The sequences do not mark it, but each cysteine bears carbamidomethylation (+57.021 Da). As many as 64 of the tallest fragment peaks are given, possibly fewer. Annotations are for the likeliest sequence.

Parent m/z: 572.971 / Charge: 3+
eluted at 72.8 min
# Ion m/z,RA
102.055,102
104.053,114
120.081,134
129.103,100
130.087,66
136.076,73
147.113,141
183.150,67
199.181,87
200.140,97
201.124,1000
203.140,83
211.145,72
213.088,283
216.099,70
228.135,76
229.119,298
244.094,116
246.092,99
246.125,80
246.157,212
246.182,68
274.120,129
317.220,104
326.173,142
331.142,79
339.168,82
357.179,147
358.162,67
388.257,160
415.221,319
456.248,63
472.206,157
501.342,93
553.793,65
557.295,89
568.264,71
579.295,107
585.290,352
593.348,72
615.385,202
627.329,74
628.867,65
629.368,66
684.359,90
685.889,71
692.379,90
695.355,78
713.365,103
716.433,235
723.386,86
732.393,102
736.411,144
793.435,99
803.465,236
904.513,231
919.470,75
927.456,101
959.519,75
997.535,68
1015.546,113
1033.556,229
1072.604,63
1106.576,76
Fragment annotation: y1 +K (147.113); y2 +V (246.182); y3 +A (317.220); y4 +A (388.257); y5 +L (501.342); y6 +N (615.385); y7 +T (716.433); y8 +S (803.465); y9 +T (904.513); y10 +E (1033.556); b2 +DL (229.119); b3 +E (358.162); b4 +N (472.206); b5 +L (585.290); b6 +V (684.359); y1-H2O (129.103); y1-NH3 (130.087); y10-H2O (1015.546); b5-NH3 (568.264); a2 (201.124); a5 (557.295); internal NL-CO (200.140); internal TN (216.099); internal NL (228.135); internal EN (244.094); internal LEN-H2O (339.168); internal LEN (357.179); internal ENLV (456.248); immonium E (102.055)
Putative peptide: DLENLVETSTNLAAVK [99%]
Molecular formula: C73H125N19O28; Calculated monoisotopic mass: 1715.8941 Da; Bond coverage: 14 of 15; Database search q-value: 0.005

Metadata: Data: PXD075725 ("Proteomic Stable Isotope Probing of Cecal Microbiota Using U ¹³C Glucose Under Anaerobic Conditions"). Conditions of this sample: organism: mouse cecal microbiota; treatment: 100% U-13C glucose labelling; medium: deoxygenated M9 medium with 0.3 g/L sodium thioglycolate; setting: anaerobic incubation. Cleavage enzyme: trypsin. Instrument used: Orbitrap Fusion Lumos. Fragmentation used: HCD.